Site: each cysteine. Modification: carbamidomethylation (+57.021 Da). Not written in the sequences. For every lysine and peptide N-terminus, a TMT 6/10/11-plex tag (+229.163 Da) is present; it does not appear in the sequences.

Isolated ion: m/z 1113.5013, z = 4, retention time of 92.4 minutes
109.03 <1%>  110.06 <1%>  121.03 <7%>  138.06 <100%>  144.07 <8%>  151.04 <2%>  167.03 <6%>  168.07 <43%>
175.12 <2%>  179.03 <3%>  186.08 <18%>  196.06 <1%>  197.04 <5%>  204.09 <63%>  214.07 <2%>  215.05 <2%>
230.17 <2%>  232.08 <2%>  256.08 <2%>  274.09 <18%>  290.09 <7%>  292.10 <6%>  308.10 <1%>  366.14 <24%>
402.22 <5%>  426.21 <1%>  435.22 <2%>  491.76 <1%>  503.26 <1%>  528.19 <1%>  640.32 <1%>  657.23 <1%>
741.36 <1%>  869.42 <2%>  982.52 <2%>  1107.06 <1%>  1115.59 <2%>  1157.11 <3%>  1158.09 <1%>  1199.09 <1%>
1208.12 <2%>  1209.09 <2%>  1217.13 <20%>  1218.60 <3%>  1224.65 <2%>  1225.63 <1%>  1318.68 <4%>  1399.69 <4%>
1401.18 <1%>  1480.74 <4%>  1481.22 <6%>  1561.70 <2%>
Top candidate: GDTHTQILEGLGFNLTER, glycosylated (about 2221 Da of glycan, composition uncertain)
Probability correct: 90%
Next best: none close
Peak identities:
138.06  ox HexNAc fragment
144.07  ox HexNAc fragment
168.07  ox HexNAc-2H2O
175.12  y1
186.08  ox HexNAc-H2O
204.09  ox HexNAc
230.17  cleaved tag
290.09  ox NeuGc-H2O
308.10  ox NeuGc
366.14  ox HexHexNAc
402.22  b2
426.21  b6-H2O++
435.22  b6++
491.76  b7++
503.26  b3
528.19  ox Hex2HexNAc
640.32  b4
741.36  b5
869.42  b6
982.52  b7
1115.59  Y0++
1217.13  Y1++
1224.65  b9
1318.68  Y2++
1399.69  Y3++
1480.74  Y4++

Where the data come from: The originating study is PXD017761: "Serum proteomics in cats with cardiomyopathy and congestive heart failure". Sample source (organism): Felis catus. Sample details: material: serum. The digest was prepared with trypsin. Instrument for these spectra: Q Exactive.